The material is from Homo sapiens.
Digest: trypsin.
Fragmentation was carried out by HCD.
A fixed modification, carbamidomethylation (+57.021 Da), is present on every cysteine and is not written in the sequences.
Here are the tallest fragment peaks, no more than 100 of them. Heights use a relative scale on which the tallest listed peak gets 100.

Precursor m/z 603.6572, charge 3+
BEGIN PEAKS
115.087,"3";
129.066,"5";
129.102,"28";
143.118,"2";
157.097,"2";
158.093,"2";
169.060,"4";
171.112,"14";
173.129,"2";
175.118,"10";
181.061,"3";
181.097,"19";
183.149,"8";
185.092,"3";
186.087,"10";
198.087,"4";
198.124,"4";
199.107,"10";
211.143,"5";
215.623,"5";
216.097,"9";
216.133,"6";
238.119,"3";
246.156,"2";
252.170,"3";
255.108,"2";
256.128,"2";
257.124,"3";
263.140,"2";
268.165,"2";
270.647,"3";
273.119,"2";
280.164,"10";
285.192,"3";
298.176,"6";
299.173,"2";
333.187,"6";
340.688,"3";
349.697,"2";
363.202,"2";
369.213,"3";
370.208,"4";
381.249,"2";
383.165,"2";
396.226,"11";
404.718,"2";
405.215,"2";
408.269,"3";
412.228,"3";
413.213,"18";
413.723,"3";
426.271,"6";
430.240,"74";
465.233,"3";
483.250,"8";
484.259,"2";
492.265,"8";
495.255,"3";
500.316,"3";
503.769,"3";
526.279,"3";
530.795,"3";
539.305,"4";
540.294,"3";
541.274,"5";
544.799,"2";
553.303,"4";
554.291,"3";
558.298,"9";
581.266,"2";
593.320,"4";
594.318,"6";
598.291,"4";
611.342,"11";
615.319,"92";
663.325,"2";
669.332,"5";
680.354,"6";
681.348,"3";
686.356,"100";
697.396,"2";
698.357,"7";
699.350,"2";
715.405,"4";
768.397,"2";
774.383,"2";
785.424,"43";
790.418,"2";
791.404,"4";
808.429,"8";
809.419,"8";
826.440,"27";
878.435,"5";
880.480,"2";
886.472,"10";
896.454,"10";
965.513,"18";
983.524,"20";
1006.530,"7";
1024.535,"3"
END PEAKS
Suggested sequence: KSPLGQSQPTVAGQPSAR (prob. 99%)
PTMs: none; Chemical formula: C76H129N25O26; Calculated monoisotopic mass: 1807.9541 Da; Precursor error: -2.4 ppm; Protein's organism: Homo sapiens; Observed mass: 1807.950 Da; Residues whose order the peaks leave open: K1-S2, G5-S7
What each peak is: 175.118 (y1) | 246.156 (y2) | 333.187 (y3) | 430.240 (y4) | 215.623 (y4^2+) | 558.298 (y5) | 615.319 (y6) | 686.356 (y7) | 785.424 (y8) | 886.472 (y9) | 983.524 (y10) | 492.265 (y10^2+) | 216.133 (b2) | 157.097 (b3^2+) | 426.271 (b4) | 349.697 (b7^2+) | 826.440 (b8) | 413.723 (b8^2+) | 1024.535 (b10) | 158.093 (y1-17) | 412.228 (y4-18) | 413.213 (y4-17) | 541.274 (y5-17) | 270.647 (y5-18^2+) | 598.291 (y6-17) | 669.332 (y7-17) | 768.397 (y8-17) | 965.513 (y10-18) | 198.124 (b2-18) | 199.107 (b2-17) | 594.318 (b6-17) | 340.688 (b7-18^2+) | 808.429 (b8-18) | 809.419 (b8-17) | 404.718 (b8-18^2+) | 1006.530 (b10-18) | 503.769 (b10-18^2+) | 553.303 (b11-18^2+) | 285.192 (a3) | 129.066 (internal AG) | 143.118 (internal LG-28) | 171.112 (internal LG) | 183.149 (internal PL-28) | 185.092 (internal SP) | 186.087 (internal GQ) | 198.087 (internal QS-18) | 211.143 (internal PL) | 216.097 (internal QS) | 238.119 (internal PSA-18) | 255.108 (internal GQS-18) | 256.128 (internal PSA) | 257.124 (internal AGQ) | 268.165 (internal PLG) | 273.119 (internal GQS) | 280.164 (internal SPL-18) | 298.176 (internal SPL) | 299.173 (internal LGQ) | 369.213 (internal PTVA) | 396.226 (internal PLGQ) | 554.291 (internal PTVAGQ)